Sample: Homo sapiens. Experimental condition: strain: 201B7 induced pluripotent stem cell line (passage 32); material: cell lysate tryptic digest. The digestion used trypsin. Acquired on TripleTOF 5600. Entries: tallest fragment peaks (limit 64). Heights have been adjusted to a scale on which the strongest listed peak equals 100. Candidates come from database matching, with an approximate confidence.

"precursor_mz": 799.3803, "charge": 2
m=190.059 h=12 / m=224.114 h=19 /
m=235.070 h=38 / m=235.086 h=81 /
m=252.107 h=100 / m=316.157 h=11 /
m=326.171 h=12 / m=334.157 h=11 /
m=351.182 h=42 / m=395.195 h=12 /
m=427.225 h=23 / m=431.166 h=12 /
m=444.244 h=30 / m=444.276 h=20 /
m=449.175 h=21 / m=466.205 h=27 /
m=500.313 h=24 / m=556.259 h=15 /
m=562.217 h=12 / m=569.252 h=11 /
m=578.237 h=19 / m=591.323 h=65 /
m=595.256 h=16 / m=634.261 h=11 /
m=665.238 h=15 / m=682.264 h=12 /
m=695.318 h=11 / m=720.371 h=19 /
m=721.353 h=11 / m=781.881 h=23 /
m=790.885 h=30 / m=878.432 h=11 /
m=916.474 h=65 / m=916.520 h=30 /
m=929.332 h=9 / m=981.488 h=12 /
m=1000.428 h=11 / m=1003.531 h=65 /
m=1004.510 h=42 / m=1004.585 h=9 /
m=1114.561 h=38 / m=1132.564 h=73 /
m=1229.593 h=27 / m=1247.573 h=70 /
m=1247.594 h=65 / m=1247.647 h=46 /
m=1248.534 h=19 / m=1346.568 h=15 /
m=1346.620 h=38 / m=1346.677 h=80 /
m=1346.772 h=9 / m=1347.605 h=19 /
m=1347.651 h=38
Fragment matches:
591.323 y_5
720.371 y_6
916.474 y_8
1003.531 y_9
1132.564 y_10
1247.594 y_11
1346.677 y_12
252.107 b_2
351.182 b_3
466.205 b_4
595.256 b_5
427.225 y_4-NH3
1114.561 y_10-H2O
1229.593 y_11-H2O
235.086 b_2-NH3
334.157 b_3-NH3
449.175 b_4-NH3
569.252 b_10-NH3++
224.114 a_2
790.885 p-NH3++
326.171 internal PVE
Suggested sequence: NHVDESPVEFPATR
Certainty: secure
Modified residues: none; Monoisotopic mass: 1596.7532 Da; Mass error: -4.5 ppm; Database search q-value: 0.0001; Protein match: DNA (cytosine-5)-methyltransferase 3B (DNMT3B, Q9UBC3); Protein positions: 131-144; Taxon: Homo sapiens; Observed mass: 1596.746 Da